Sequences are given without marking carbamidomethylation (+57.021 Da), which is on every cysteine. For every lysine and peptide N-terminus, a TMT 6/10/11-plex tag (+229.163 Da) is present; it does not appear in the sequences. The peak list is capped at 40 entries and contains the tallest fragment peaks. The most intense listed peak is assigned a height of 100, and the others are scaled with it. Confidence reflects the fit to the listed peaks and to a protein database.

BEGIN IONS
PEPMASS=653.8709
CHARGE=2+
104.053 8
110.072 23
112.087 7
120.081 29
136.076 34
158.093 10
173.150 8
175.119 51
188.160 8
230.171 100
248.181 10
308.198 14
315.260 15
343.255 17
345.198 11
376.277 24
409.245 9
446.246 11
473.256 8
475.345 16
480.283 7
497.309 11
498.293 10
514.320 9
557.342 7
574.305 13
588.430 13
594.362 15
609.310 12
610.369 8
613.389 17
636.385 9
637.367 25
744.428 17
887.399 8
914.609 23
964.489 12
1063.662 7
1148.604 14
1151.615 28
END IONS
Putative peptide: IGNVMVTTSR, confident
Theoretical neutral mass: 1305.7278 Da | Mass error: -0.4 ppm | Explained intensity: 39% | Bonds covered: 5 of 9 | Neutral mass: 1305.727 Da | Order not shown by the fragments: G2-N3, V6-S9
Fragment ions: {"y(1)": 175.119, "y(9)": 964.489, "b(1)": 343.255, "b(3)": 514.320, "b(4)": 613.389, "b(5)": 744.428, "y(1)-NH3": 158.093, "a(1)": 315.260, "immonium M": 104.053, "immonium R-NH3": 112.087, "tag ion": 230.171}

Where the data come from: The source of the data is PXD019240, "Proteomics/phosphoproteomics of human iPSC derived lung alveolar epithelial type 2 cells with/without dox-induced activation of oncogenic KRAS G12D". Organism(s): Homo sapiens. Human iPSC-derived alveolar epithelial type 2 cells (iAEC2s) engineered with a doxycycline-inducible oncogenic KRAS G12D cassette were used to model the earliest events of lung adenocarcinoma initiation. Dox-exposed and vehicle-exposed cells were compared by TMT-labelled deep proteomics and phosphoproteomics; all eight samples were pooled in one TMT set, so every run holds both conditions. Experimental condition: strain: iPSC line with NKX2-1 GFP and SFTPC tdTomato reporters; material: iPSC-derived alveolar epithelial type 2 cells; genotype: doxycycline-inducible KRAS G12D in AAVS1; extract: whole proteome; tmt mix: doxycycline vs vehicle. The proteins were cleaved with trypsin. MS/MS acquired on Q Exactive HF-X. Where isotope peaks gave a fragment's charge, it was converted to its singly charged m/z.